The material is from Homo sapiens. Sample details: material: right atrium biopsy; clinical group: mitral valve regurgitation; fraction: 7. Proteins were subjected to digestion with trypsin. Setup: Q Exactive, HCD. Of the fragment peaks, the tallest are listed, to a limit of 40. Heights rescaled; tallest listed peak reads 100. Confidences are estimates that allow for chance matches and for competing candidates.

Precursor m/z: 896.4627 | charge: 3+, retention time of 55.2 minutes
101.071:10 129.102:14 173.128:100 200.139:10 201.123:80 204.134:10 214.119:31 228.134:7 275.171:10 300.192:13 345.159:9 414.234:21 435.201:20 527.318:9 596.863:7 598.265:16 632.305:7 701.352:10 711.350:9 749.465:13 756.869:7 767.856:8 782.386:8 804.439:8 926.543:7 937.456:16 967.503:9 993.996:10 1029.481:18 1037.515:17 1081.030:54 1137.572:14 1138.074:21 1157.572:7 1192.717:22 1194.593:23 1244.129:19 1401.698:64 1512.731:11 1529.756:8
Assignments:
204.13: y2 +GK
275.17: y3 +A
435.20: y4 +C(cam)
598.27: y5 +Y
711.35: y6 +L
782.39: y7 +A
1029.48: y9 +GW(kyn)
1157.57: y10 +K
1401.70: y12 +PF
701.35: y12++
1529.76: y13 +Q
937.46: y16++ +C(cam)AL
994.00: y17++ +L
1037.52: y18++ +S
1081.03: y19++ +S
1137.57: y20++ +I
1194.59: y21++ +N
1244.13: y22++ +V
201.12: b2 +TV
300.19: b3 +V
414.23: b4 +N
527.32: b5 +I
129.10: y1-H2O
1512.73: y13-NH3
756.87: y13-NH3++
173.13: a2
200.14: int NI-CO
214.12: int VN
228.13: int NI
345.16: int LC(cam)A
101.07: immonium Q
1138.07: y20++ M+1
Possible sequences:
1. TVVNISSLC(cam)ALQPFKGW(kyn)ALYC(cam)AGK (0.90)
Modified residues: carbamidomethylation on C9, oxidation to kynurenine on W17 and carbamidomethylation on C21
Formula: C121H191N31O34S2
Theoretical neutral mass: 2686.3611 Da
Explained intensity: 89%
Bonds covered: 17 of 23
Order not fixed by the main ion series: T1-V2, C9-L11, P13-F14, G16-W17, G23-K24